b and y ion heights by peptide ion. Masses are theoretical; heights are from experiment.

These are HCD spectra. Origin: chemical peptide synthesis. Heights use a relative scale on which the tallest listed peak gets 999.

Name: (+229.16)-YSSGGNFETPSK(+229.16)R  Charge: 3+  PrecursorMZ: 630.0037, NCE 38
(175.119, 500) = y1
(358.734, 333) = y4^2
(393.234, 333) = b1
(409.258, 999) = y5^2
(480.266, 166) = b2
(567.298, 83) = b3
(661.357, 83) = y10^2
(681.341, 166) = b5
(704.873, 83) = y11^2
(716.462, 166) = y4
(748.389, 250) = y12^2
(795.383, 500) = b6
(817.509, 83) = y5
(857.446, 166) = b12^2
(942.452, 83) = b7
(1071.495, 166) = b8

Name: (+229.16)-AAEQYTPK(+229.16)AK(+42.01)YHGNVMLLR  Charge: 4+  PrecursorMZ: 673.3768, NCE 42
(175.119, 659) = y1
(288.203, 80) = y2
(301.207, 260) = b1
(372.244, 350) = b2
(401.287, 130) = y3
(470.263, 210) = y8^2
(501.287, 749) = b3
(532.328, 210) = y4
(600.017, 50) = y13^3
(629.346, 999) = b4
(630.349, 310) = b12^3
(631.396, 130) = y5
(649.356, 50) = b13^3
(672.366, 60) = y11^2
(674.387, 989) = b8^2
(687.370, 200) = b14^3
(709.906, 260) = b9^2
(720.393, 70) = b15^3
(745.439, 230) = y6
(792.409, 330) = b5
(794.959, 320) = b10^2
(802.460, 809) = y7
(876.490, 110) = b11^2
(893.457, 190) = b6
(899.522, 230) = y13^2
(939.519, 250) = y8
(1102.583, 160) = y9
(1272.688, 30) = y10
(1343.725, 50) = y11

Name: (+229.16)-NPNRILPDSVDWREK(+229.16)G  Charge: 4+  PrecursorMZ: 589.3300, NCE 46
(344.213, 360) = b1
(356.209, 170) = b4^2
(359.724, 30) = y4^2
(412.751, 40) = b5^2
(433.297, 140) = y2
(441.266, 30) = b2
(452.764, 999) = y5^2
(469.293, 70) = b6^2
(517.819, 10) = b7^2
(555.309, 50) = b3
(562.340, 200) = y3
(575.333, 290) = b8^2
(603.327, 90) = y8^2
(618.849, 80) = b9^2
(660.841, 20) = y9^2
(668.383, 50) = b10^2
(709.367, 90) = y10^2
(711.410, 30) = b4
(725.896, 150) = b11^2
(765.909, 30) = y11^2
(904.520, 10) = y5
(1019.547, 20) = y6
(1149.658, 20) = b8

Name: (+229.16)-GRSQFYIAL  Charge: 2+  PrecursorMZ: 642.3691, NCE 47
(132.102, 716) = y1
(203.139, 434) = y2
(287.192, 132) = b1
(329.695, 999) = b4^2
(403.230, 999) = b5^2
(443.293, 207) = b2
(484.761, 716) = b6^2
(530.325, 716) = b3
(541.303, 132) = b7^2
(658.383, 339) = b4
(805.452, 528) = b5
(968.515, 245) = b6

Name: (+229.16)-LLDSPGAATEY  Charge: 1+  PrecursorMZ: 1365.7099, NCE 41
(182.081, 10) = y1
(343.254, 599) = b1
(456.338, 210) = b2
(571.365, 999) = b3
(658.397, 150) = b4
(755.450, 20) = b5
(812.472, 110) = b6
(883.509, 40) = b7
(954.546, 10) = b8

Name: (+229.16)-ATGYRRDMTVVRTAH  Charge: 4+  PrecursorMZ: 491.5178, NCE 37
(156.077, 709) = y1
(227.114, 50) = y2
(292.169, 10) = y5^2
(301.207, 40) = b1
(312.186, 100) = b6^3
(328.162, 40) = y3
(341.703, 10) = y6^2
(350.528, 959) = b7^3
(389.724, 40) = b5^2
(394.208, 30) = b8^3
(402.255, 30) = b2
(427.891, 80) = b9^3
(457.747, 999) = y8^2
(459.276, 130) = b3
(460.913, 60) = b10^3
(467.775, 40) = b6^2
(484.263, 50) = y4
(493.936, 70) = b11^3
(525.288, 60) = b7^2
(545.970, 50) = b12^3
(579.652, 30) = b13^3
(583.331, 200) = y5
(603.331, 190) = b14^3
(622.340, 30) = b4
(740.401, 20) = b11^2
(778.441, 40) = b5
(781.404, 20) = y13^2
(783.447, 80) = y7
(914.488, 140) = y8

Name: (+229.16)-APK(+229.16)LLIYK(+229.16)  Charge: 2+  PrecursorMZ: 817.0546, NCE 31
(301.207, 330) = b1
(376.276, 180) = y1
(491.347, 30) = b5^2
(539.339, 170) = y2
(547.889, 50) = b6^2
(629.420, 40) = b7^2
(652.423, 80) = y3
(666.955, 999) = y7^2
(755.518, 60) = b3
(765.507, 70) = y4
(868.602, 60) = b4
(878.591, 40) = y5
(981.686, 100) = b5
(1094.770, 130) = b6
(1235.849, 10) = y6
(1257.833, 70) = b7
(1332.902, 340) = y7

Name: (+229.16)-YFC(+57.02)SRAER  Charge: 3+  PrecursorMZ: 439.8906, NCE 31
(175.119, 999) = y1
(266.154, 20) = y4^2
(304.162, 90) = y2
(309.670, 80) = y5^2
(375.199, 340) = y3
(393.234, 509) = b1
(463.219, 210) = y7^2
(472.237, 180) = b5^2
(507.755, 70) = b6^2
(531.300, 60) = y4
(540.302, 480) = b2
(572.276, 509) = b7^2
(700.333, 160) = b3
(787.365, 50) = b4

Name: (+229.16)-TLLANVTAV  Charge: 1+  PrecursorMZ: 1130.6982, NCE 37
(331.218, 649) = b1
(444.302, 999) = b2
(557.386, 839) = b3
(628.423, 589) = b4
(742.466, 659) = b5
(841.534, 150) = b6
(942.582, 60) = b7
(1013.619, 10) = b8

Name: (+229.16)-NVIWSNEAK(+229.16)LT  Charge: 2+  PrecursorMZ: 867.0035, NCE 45
(344.213, 999) = b1
(443.282, 529) = b2
(556.366, 220) = b3
(590.407, 30) = y3
(661.445, 30) = y4
(742.445, 30) = b4
(829.477, 20) = b5
(943.520, 20) = b6
(991.562, 10) = y7
(1072.562, 10) = b7

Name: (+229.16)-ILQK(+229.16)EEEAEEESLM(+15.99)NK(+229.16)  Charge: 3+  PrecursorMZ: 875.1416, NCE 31
(319.181, 40) = y3^2
(343.254, 440) = b1
(375.723, 20) = y4^2
(376.276, 360) = y1
(419.239, 20) = y5^2
(456.338, 200) = b2
(471.331, 110) = b4^2
(490.319, 470) = y2
(535.852, 290) = b5^2
(584.397, 110) = b3
(600.374, 450) = b6^2
(637.354, 300) = y3
(664.895, 739) = b7^2
(700.414, 470) = b8^2
(750.438, 130) = y4
(764.935, 779) = b9^2
(829.456, 789) = b10^2
(837.470, 300) = y5
(893.977, 999) = b11^2
(937.493, 759) = b12^2
(941.655, 30) = b4
(966.513, 180) = y6
(994.035, 380) = b13^2
(1067.553, 160) = b14^2
(1070.697, 30) = b5
(1084.543, 90) = y14^2
(1095.555, 150) = y7
(1124.575, 90) = b15^2
(1141.085, 230) = y15^2
(1199.740, 50) = b6
(1295.635, 110) = y9
(1328.783, 50) = b7
(1399.820, 50) = b8
(1424.678, 50) = y10
(1528.862, 60) = b9
(1553.720, 40) = y11
(1657.905, 30) = b10
(1682.763, 20) = y12
(1786.948, 40) = b11
(1873.979, 20) = b12

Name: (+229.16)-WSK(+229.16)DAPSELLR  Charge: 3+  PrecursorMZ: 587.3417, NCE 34
(175.119, 549) = y1
(288.203, 30) = y2
(357.711, 20) = y6^2
(401.287, 210) = y3
(416.250, 100) = b1
(430.773, 50) = b3^2
(488.287, 999) = b4^2
(503.282, 20) = b2
(523.805, 240) = b5^2
(572.332, 40) = b6^2
(615.848, 120) = b7^2
(617.362, 30) = y5
(629.372, 30) = y9^2
(672.888, 150) = y10^2
(680.369, 629) = b8^2
(714.414, 130) = y6
(736.911, 300) = b9^2
(785.452, 410) = y7
(793.453, 140) = b10^2
(900.479, 40) = y8

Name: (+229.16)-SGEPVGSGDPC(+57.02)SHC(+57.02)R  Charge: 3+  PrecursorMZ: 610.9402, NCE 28
(175.119, 20) = y1
(236.608, 20) = y3^2
(335.150, 40) = y2
(408.666, 999) = y6^2
(466.179, 50) = y7^2
(472.209, 40) = y3
(494.690, 60) = y8^2
(503.266, 370) = b3
(538.206, 90) = y9^2
(559.241, 70) = y4
(566.717, 170) = y10^2
(600.319, 60) = b4
(664.777, 40) = y12^2
(699.387, 240) = b5
(719.271, 60) = y5
(756.409, 120) = b6
(816.324, 320) = y6
(843.441, 40) = b7
(900.462, 30) = b8
(931.351, 40) = y7
(988.372, 50) = y8
(1015.489, 340) = b9
(1132.426, 90) = y10

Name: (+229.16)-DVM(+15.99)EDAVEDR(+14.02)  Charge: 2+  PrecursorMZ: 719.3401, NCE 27
(189.135, 999) = y1
(304.162, 749) = y2
(345.197, 310) = b1
(444.266, 120) = b2
(591.301, 60) = b3
(603.310, 869) = y5
(835.370, 599) = b5
(847.379, 80) = y7
(906.408, 90) = b6
(1005.476, 120) = b7
(1093.483, 140) = y9
(1134.519, 370) = b8
(1249.546, 460) = b9